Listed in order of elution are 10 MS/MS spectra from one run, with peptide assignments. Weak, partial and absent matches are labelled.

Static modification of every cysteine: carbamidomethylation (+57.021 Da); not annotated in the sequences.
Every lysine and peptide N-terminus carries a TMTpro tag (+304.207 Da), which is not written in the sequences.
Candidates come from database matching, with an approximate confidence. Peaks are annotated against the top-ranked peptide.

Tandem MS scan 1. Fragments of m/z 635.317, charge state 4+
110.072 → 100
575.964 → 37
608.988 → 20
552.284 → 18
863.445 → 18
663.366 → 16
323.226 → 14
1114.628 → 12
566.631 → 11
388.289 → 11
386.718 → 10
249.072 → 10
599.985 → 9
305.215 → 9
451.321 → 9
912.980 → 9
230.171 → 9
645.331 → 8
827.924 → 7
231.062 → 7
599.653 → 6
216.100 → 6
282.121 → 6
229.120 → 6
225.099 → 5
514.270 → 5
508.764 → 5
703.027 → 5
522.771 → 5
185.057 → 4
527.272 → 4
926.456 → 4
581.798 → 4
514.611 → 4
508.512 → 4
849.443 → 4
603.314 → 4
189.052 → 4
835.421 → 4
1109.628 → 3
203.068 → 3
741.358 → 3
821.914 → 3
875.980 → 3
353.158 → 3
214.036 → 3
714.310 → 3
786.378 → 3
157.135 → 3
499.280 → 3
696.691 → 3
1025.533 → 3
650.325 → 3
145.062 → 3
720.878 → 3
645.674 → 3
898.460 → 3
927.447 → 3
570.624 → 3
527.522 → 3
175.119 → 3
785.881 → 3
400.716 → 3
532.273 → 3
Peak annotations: 249.07 y2, 714.31 y7, 514.27 b8+++, 827.92 b9++, 552.28 b9+++, 863.45 b10++, 575.96 b10+++, 912.98 b11++, 608.99 b11+++, 231.06 y2-H2O, 145.06 internal GS, 216.10 internal SGA, 225.10 internal HS, 229.12 internal LD, 282.12 internal HGS, 353.16 internal HSGA, 110.07 H immonium, 305.22 intact tag
Call: DDKHGSYENAVHSGALDD, probability 30%

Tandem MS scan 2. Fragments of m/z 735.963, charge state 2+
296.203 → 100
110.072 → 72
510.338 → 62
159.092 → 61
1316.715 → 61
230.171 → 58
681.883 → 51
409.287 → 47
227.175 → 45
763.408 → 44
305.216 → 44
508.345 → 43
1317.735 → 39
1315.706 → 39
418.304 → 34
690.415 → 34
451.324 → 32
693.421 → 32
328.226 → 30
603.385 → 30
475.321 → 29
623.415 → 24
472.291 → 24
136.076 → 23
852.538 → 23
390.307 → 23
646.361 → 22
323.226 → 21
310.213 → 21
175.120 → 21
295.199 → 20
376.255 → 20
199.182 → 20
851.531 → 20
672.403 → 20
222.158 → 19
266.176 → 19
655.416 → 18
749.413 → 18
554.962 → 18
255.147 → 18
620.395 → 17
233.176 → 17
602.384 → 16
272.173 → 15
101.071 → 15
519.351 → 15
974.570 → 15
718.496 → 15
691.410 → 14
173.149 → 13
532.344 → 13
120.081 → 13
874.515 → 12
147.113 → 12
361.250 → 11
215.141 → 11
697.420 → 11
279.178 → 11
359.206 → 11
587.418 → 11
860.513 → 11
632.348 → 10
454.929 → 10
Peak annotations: 451.32 y1, 508.35 y2, 655.42 y3, 851.53 y5, 418.30 b1, 519.35 b2, 620.40 b3, 602.38 b3-H2O, 390.31 a1, 120.08 F immonium, 305.22 intact tag
Call: LTTPVFGK, probability 80%

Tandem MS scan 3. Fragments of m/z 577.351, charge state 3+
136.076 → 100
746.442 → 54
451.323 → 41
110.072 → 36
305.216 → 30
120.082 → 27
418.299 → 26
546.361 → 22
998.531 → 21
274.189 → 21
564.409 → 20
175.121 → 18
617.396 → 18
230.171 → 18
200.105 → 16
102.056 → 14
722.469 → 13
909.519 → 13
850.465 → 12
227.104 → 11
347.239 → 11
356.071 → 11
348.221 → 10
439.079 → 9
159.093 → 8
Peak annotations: 451.32 y1, 564.41 y2, 722.47 y4, 418.30 b1, 546.36 b2, 617.40 b3, 746.44 b4, 200.11 internal QA, 102.06 E immonium, 136.08 Y immonium, 305.22 intact tag
Call: IQAEYVSALK, probability 95%

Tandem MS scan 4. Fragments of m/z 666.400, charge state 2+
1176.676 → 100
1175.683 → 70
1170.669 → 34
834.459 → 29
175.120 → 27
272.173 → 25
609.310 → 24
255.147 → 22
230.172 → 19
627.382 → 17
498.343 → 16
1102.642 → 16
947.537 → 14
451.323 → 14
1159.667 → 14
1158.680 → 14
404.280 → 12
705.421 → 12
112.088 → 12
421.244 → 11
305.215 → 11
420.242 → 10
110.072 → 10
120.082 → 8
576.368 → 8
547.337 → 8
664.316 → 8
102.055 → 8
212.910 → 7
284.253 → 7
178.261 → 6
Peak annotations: 175.12 y1, 272.17 y2, 498.34 y4, 627.38 y5, 576.37 b3, 705.42 b4, 834.46 b5, 947.54 b6, 255.15 y2-NH3, 102.06 E immonium, 112.09 R-NH3 immonium, 305.22 intact tag
Call: TLGEELLPR, probability 90%

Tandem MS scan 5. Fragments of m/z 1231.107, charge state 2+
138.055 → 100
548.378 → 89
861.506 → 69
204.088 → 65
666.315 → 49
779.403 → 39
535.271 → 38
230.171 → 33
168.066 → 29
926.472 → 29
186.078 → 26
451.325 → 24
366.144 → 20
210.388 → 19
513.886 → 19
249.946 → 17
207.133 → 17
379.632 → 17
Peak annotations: 451.33 y1, 548.38 y2, 861.51 y5, 535.27 b2, 666.32 b3, 779.40 b4, 926.47 b5
Call: DDMIFEDCGNVPSEPK, probability 90%

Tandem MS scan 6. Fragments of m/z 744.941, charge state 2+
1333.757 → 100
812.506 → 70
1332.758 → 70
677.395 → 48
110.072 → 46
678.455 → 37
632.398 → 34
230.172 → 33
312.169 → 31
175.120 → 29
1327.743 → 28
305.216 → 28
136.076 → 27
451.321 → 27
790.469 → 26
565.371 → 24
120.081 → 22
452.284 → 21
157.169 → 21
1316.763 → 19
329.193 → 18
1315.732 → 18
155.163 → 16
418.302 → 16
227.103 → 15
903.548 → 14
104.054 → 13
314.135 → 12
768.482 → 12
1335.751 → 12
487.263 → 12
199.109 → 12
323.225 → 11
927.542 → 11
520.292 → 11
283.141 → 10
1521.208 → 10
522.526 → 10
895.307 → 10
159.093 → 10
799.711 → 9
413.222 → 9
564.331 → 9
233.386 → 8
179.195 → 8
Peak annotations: 175.12 y1, 329.19 y3, 487.26 y5, 812.51 y8, 927.54 y9, 790.47 b5, 903.55 b6, 312.17 y3-NH3, 413.22 y4-NH3, 305.22 intact tag
Call: SGIDILVGTPGR, probability 90%

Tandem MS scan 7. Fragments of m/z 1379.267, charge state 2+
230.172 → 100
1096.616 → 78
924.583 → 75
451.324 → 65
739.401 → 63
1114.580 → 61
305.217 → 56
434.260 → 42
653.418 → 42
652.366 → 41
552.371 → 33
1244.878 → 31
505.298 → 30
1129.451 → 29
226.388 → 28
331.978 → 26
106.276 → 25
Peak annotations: 451.32 y1, 552.37 y2, 653.42 y3, 924.58 y6, 1096.62 y8, 434.26 b1, 505.30 b2, 652.37 b3, 739.40 b4, 1114.58 b7, 305.22 intact tag
Call: EAFSLFDKDGDGTITTK, probability 99%

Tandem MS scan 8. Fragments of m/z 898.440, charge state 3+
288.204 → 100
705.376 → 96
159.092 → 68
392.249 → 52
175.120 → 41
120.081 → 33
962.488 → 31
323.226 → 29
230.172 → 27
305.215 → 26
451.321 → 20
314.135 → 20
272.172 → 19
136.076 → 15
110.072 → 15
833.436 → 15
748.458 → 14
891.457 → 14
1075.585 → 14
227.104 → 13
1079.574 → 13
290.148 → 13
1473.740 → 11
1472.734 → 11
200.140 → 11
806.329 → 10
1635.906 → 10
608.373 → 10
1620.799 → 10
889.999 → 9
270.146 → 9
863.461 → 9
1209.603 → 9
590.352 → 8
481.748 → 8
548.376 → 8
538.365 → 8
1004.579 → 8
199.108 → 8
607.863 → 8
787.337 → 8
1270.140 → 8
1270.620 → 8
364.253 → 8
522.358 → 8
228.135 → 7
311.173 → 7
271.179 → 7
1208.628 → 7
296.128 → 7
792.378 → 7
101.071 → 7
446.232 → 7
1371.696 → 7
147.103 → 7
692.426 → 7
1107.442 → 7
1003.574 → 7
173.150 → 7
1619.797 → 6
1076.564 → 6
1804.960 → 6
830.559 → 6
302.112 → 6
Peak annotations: 175.12 y1, 290.15 y2, 806.33 y7, 1107.44 y9, 607.86 b10++, 101.07 Q immonium, 159.09 W immonium, 305.22 intact tag
Call: RGGGLLIGGEAWDWDTQGDDDR, probability 60%

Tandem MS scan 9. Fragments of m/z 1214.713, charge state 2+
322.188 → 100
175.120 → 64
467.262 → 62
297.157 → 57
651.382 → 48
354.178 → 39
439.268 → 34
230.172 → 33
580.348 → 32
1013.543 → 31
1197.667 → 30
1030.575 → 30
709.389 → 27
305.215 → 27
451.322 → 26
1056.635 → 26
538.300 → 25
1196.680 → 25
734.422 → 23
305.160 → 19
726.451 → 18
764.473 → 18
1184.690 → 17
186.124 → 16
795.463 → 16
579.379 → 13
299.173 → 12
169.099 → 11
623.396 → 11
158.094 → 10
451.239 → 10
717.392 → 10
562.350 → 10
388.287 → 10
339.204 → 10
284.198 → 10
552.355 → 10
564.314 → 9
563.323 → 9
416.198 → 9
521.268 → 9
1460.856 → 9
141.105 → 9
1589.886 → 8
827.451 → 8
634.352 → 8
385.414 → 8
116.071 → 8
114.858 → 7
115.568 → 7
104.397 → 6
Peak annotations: 451.32 y1, 579.38 y2, 726.45 y3, 1056.64 b4, 1184.69 b5, 1460.86 b7, 1589.89 b8, 562.35 y2-NH3, 305.22 intact tag
Call: GFKDQIYEIFQK, probability 90%

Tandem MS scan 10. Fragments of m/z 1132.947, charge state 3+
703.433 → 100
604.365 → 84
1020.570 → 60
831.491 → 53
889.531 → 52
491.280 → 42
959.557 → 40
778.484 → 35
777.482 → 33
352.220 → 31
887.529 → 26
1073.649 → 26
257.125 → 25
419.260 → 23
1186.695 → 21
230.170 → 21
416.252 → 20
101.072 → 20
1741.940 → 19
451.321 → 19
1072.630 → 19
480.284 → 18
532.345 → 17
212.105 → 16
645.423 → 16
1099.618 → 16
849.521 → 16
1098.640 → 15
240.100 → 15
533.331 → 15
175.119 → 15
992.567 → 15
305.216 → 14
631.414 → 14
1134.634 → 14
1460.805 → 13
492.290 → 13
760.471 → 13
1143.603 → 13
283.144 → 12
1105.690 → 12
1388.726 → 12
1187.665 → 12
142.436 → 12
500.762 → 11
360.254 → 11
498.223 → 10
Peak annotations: 175.12 y1, 777.48 y7, 491.28 b2, 604.37 b3, 703.43 b4, 831.49 b5, 959.56 b6, 1072.63 b7, 1388.73 y27-NH3++, 257.13 internal QGA, 283.14 internal PNA, 101.07 Q immonium, 305.22 intact tag
Call: ADIVQQLLQQGASPNAATTSGYTPLHLAAR, probability 90%

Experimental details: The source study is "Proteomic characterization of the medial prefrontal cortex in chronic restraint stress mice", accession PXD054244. Sample source (organism): Mus musculus. Sample details: material: medial prefrontal cortex. Digestion enzyme: trypsin. The instrument used was Orbitrap Fusion Lumos.